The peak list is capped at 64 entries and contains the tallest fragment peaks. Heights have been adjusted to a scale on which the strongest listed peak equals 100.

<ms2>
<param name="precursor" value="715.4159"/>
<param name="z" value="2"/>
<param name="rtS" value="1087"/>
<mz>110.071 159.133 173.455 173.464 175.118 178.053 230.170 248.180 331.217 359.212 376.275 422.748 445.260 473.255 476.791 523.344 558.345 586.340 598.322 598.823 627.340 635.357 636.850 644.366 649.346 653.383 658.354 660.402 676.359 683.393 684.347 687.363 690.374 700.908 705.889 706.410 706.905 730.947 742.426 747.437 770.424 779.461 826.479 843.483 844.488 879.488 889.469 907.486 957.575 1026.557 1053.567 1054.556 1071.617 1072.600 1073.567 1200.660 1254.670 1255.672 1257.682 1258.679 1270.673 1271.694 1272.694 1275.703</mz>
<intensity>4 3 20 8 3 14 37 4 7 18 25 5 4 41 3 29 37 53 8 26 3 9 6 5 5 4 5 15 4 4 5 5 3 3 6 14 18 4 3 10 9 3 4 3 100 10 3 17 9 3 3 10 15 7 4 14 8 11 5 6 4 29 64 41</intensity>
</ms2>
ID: [TMT6plex]-ENLPSHFK[TMT6plex] (99%)
Chemical formula: C60[13C]8H106N14[15N]2O17
Theoretical neutral mass: 1428.8131 Da
Matched intensity: 58%
Bonds covered: 7 of 7
Protein match: Phosphatidylinositol 5-phosphate 4-kinase type-2 gamma (PIP4K2C, Q8TBX8)
Protein's organism: Homo sapiens
Precursor neutral mass: 1428.817 Da
Residues the ladder does not order: none
Identified fragments:
110.071 → immonium H
230.170 → tag ion
331.217 → a1
359.212 → b1
376.275 → y1
422.748 → y5²⁺
445.260 → a2
473.255 → b2
523.344 → y2
558.345 → a3
586.340 → b3
660.402 → y3
683.393 → b4
706.410 → parent-H2O²⁺
706.905 → parent-NH3²⁺
742.426 → a5
747.437 → y4
770.424 → b5
826.479 → y5-H2O
844.488 → y5
879.488 → a6
889.469 → b6-H2O
907.486 → b6
957.575 → y6
1026.557 → a7
1054.556 → b7
1071.617 → y7

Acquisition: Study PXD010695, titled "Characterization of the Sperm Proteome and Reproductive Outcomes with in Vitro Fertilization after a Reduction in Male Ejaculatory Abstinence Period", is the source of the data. In terms of species, the sample is from Homo sapiens. Experimental condition: material: sperm from semen; clinical group: normal. The peptides come from proteins digested with trypsin. Precursors were fragmented using HCD; instrument: Orbitrap Fusion.